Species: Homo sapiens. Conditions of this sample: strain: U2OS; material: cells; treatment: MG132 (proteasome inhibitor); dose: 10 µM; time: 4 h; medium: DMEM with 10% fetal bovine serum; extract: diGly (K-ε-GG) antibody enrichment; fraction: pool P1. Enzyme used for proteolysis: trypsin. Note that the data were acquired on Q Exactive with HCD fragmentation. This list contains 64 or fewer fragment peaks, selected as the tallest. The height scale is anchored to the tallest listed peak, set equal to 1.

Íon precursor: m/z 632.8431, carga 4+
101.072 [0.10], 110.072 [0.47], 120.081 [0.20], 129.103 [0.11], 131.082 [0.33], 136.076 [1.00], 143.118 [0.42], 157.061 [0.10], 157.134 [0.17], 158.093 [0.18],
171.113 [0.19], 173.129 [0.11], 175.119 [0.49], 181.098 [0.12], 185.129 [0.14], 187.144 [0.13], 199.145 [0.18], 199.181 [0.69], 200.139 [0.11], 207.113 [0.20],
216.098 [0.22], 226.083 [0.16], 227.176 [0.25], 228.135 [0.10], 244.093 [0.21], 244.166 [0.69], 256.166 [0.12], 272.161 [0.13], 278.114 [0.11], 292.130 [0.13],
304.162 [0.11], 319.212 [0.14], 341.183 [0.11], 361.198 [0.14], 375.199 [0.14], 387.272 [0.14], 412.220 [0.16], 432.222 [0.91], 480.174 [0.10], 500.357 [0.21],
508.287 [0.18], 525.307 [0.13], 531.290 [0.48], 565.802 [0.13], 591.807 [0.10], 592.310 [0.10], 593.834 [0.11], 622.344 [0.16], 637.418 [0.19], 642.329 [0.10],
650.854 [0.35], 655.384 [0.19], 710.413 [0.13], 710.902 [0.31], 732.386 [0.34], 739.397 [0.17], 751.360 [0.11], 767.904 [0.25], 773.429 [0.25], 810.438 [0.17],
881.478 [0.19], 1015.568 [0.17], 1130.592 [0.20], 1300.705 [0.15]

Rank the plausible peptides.
IINEPTAAAIAYGLDK[+114.0429]K[+114.0429]VGAER (confidence 90%)

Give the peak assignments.
imm(Y) (136.08); internal-GL-CO (143.12); internal-AI-CO (157.13); y1-NH3 (158.09); internal-GL (171.11); y1 (175.12); internal-AI (185.13); a2 (199.18); internal-IN-CO (200.14); internal-NE-CO (216.10); internal-NE-H2O (226.08); b2 (227.18); internal-IN (228.14); internal-NE (244.09); internal-AAI (256.17); internal-AYG (292.13); y2 (304.16); internal-PTAA (341.18); y3 (375.20); internal-PTAAA (412.22); y4 (432.22); y7(2+) (508.29); internal-PTAAAI (525.31); y5 (531.29); y8(2+) (565.80); y9(2+) (622.34); y10(2+) (650.85); y11(2+) (732.39); b7 (739.40); y12(2+) (767.90); y6 (773.43); b8 (810.44); b9 (881.48); y7 (1015.57); y8 (1130.59); y10 (1300.71)

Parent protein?
Heat shock cognate 71 kDa protein (HSPA8, P11142), residues 172 to 193.

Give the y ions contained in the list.
y1, y2, y3, y4, y5, y6, y7, y8, y9, y10, y11 and y12.

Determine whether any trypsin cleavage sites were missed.
Missed cleavages: none.

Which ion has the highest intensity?
The m/z 136.076 peak is imm(Y), meaning the immonium ion of tyrosine.